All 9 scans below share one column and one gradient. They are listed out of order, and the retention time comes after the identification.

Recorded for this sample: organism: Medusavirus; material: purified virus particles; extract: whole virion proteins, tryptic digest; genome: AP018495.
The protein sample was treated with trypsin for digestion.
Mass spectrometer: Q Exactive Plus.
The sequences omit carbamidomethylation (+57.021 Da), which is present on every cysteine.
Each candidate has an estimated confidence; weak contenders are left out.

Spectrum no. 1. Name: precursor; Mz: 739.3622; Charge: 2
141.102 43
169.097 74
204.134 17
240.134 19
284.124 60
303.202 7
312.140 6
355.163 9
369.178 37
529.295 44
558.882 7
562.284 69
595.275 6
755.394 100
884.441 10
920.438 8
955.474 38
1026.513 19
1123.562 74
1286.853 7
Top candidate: DAPAPAAEPEPEVGK
Confidence: confident, 99%
Other possibilities: -
Annotated peaks:
141.102 43 <AP-CO internal>
169.097 74 <AP internal>
204.134 17 <y2>
240.134 19 <APA internal>
284.124 60 <b3>
303.202 7 <y3>
312.140 6 <none>
355.163 9 <b4>
369.178 37 <PAAE internal>
529.295 44 <y5>
558.882 7 <none>
562.284 69 <y11^2+>
595.275 6 <PAAEPE internal>
755.394 100 <y7>
884.441 10 <y8>
920.438 8 <none>
955.474 38 <y9>
1026.513 19 <y10>
1123.562 74 <y11>
1286.853 7 <none>
Elution time: 29.2 minutes

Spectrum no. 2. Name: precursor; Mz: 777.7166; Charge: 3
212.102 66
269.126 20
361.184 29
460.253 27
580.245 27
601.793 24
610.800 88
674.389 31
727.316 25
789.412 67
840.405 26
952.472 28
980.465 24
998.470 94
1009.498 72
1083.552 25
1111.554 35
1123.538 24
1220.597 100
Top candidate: AANAHDFITGLPNGYDTLVGER
Confidence: confident, 99%
Other possibilities: -
Annotated peaks:
212.102 66 <PN internal>
269.126 20 <PNG internal>
361.184 29 <y3>
460.253 27 <y4>
580.245 27 <b6>
601.793 24 <y11-H2O^2+>
610.800 88 <y11^2+>
674.389 31 <y6>
727.316 25 <b7>
789.412 67 <y7>
840.405 26 <b8>
952.472 28 <y8>
980.465 24 <b10-H2O>
998.470 94 <b10>
1009.498 72 <y9>
1083.552 25 <none>
1111.554 35 <b11>
1123.538 24 <y10>
1220.597 100 <y11>
Elution time: 69.8 minutes

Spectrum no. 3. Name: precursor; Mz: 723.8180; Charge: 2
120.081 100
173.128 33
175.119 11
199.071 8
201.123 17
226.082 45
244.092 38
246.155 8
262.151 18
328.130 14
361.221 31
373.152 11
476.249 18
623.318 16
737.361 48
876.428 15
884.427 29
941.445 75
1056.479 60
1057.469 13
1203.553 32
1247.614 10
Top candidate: ENFDGFNFDVSR
Confidence: confident, 99%
Other possibilities: -
Annotated peaks:
120.081 100 <F immonium>
173.128 33 <none>
175.119 11 <y1>
199.071 8 <none>
201.123 17 <none>
226.082 45 <b2-H2O>
244.092 38 <b2>
246.155 8 <none>
262.151 18 <y2>
328.130 14 <none>
361.221 31 <y3>
373.152 11 <b3-H2O>
476.249 18 <y4>
623.318 16 <y5>
737.361 48 <y6>
876.428 15 <none>
884.427 29 <y7>
941.445 75 <y8>
1056.479 60 <y9>
1057.469 13 <none>
1203.553 32 <y10>
1247.614 10 <none>
Elution time: 69.1 minutes

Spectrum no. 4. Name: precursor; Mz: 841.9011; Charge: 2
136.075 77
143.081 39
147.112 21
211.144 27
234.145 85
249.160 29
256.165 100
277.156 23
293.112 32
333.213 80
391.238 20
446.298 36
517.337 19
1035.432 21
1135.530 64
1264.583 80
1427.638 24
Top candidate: AALYEDDQEMAIVSK
Confidence: confident, 99%
Other possibilities: -
Annotated peaks:
136.075 77 <Y immonium>
143.081 39 <b2>
147.112 21 <y1>
211.144 27 <none>
234.145 85 <y2>
249.160 29 <LY-CO internal>
256.165 100 <b3>
277.156 23 <LY internal>
293.112 32 <YE internal>
333.213 80 <y3>
391.238 20 <none>
446.298 36 <y4>
517.337 19 <y5>
1035.432 21 <b9>
1135.530 64 <y10>
1264.583 80 <y11>
1427.638 24 <y12>
Elution time: 54.5 minutes

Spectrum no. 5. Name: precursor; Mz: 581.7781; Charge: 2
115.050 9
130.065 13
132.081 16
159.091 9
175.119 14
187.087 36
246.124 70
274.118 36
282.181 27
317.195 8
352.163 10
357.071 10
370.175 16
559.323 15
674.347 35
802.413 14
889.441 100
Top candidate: SWSQDLEAAR
Confidence: confident, 99%
Other possibilities: -
Annotated peaks:
115.050 9 <none>
130.065 13 <none>
132.081 16 <none>
159.091 9 <W immonium>
175.119 14 <y1>
187.087 36 <none>
246.124 70 <a2>
274.118 36 <b2>
282.181 27 <none>
317.195 8 <y3>
352.163 10 <none>
357.071 10 <none>
370.175 16 <none>
559.323 15 <y5>
674.347 35 <y6>
802.413 14 <y7>
889.441 100 <y8>
Elution time: 45.4 minutes

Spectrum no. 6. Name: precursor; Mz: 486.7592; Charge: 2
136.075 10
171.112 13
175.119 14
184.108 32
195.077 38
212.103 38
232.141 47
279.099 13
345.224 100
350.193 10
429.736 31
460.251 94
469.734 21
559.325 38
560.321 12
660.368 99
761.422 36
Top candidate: NPTTVDIGR
Confidence: confident, 99%
Other possibilities: -
Annotated peaks:
136.075 10 <none>
171.112 13 <IG internal>
175.119 14 <y1>
184.108 32 <a2>
195.077 38 <b2-NH3>
212.103 38 <b2>
232.141 47 <y2>
279.099 13 <none>
345.224 100 <y3>
350.193 10 <none>
429.736 31 <y8^2+>
460.251 94 <y4>
469.734 21 <none>
559.325 38 <y5>
560.321 12 <none>
660.368 99 <y6>
761.422 36 <y7>
Elution time: 24.2 minutes

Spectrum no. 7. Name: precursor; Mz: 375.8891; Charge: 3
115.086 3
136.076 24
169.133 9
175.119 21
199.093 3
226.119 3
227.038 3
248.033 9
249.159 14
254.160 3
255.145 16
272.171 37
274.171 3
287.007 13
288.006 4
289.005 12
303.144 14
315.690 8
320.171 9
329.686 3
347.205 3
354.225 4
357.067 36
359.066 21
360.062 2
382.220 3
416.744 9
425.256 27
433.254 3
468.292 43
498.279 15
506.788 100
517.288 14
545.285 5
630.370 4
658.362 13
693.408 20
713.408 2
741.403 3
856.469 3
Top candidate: LYRPQPVPR
Confidence: confident, 99%
Other possibilities: -
Annotated peaks:
115.086 3 <none>
136.076 24 <Y immonium>
169.133 9 <none>
175.119 21 <y1>
199.093 3 <none>
226.119 3 <PQ internal>
227.038 3 <none>
248.033 9 <none>
249.159 14 <a2>
254.160 3 <y2-H2O>
255.145 16 <y2-NH3>
272.171 37 <y2>
274.171 3 <none>
287.007 13 <none>
288.006 4 <none>
289.005 12 <none>
303.144 14 <none>
315.690 8 <none>
320.171 9 <YR internal>
329.686 3 <b5^2+>
347.205 3 <y6^2+>
354.225 4 <none>
357.067 36 <none>
359.066 21 <none>
360.062 2 <none>
382.220 3 <RPQ internal>
416.744 9 <y7-NH3^2+>
425.256 27 <y7^2+>
433.254 3 <b3>
468.292 43 <y4>
498.279 15 <y8-NH3^2+>
506.788 100 <y8^2+>
517.288 14 <none>
545.285 5 <YRPQ internal>
630.370 4 <a5>
658.362 13 <b5>
693.408 20 <y6>
713.408 2 <none>
741.403 3 <none>
856.469 3 <none>
Elution time: 21.4 minutes

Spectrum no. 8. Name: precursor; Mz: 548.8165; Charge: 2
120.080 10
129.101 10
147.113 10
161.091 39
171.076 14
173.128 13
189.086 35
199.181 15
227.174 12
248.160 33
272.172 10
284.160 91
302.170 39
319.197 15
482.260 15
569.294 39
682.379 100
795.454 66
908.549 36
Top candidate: TSLLISYATK
Confidence: confident, 99%
Other possibilities: -
Annotated peaks:
120.080 10 <none>
129.101 10 <y1-H2O>
147.113 10 <y1>
161.091 39 <a2>
171.076 14 <b2-H2O>
173.128 13 <none>
189.086 35 <b2>
199.181 15 <LL-CO internal>
227.174 12 <LL internal>
248.160 33 <y2>
272.172 10 <none>
284.160 91 <b3-H2O>
302.170 39 <b3>
319.197 15 <y3>
482.260 15 <y4>
569.294 39 <y5>
682.379 100 <y6>
795.454 66 <y7>
908.549 36 <y8>
Elution time: 51.4 minutes

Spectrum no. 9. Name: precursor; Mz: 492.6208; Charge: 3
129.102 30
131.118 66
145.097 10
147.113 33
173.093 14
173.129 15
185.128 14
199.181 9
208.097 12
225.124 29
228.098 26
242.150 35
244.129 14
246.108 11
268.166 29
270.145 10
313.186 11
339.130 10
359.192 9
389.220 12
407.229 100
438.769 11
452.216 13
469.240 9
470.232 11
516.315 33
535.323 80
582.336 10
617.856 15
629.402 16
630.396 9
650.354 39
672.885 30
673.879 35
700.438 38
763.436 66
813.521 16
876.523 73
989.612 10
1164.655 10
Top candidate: IQASSLLLDKPYK
Confidence: confident, 99%
Other possibilities: -
Annotated peaks:
129.102 30 <y1-H2O>
131.118 66 <none>
145.097 10 <none>
147.113 33 <y1>
173.093 14 <none>
173.129 15 <none>
185.128 14 <none>
199.181 9 <none>
208.097 12 <none>
225.124 29 <b2-NH3>
228.098 26 <ASS-H2O internal>
242.150 35 <b2>
244.129 14 <DK internal>
246.108 11 <ASS internal>
268.166 29 <y4^2+>
270.145 10 <none>
313.186 11 <b3>
339.130 10 <none>
359.192 9 <ASSL internal>
389.220 12 <y3-H2O>
407.229 100 <y3>
438.769 11 <y7^2+>
452.216 13 <none>
469.240 9 <b5-H2O>
470.232 11 <b5-NH3>
516.315 33 <none>
535.323 80 <y4>
582.336 10 <y10^2+>
617.856 15 <y11^2+>
629.402 16 <none>
630.396 9 <none>
650.354 39 <y5>
672.885 30 <y12-H2O^2+>
673.879 35 <none>
700.438 38 <none>
763.436 66 <y6>
813.521 16 <none>
876.523 73 <y7>
989.612 10 <y8>
1164.655 10 <none>
Elution time: 48.8 minutes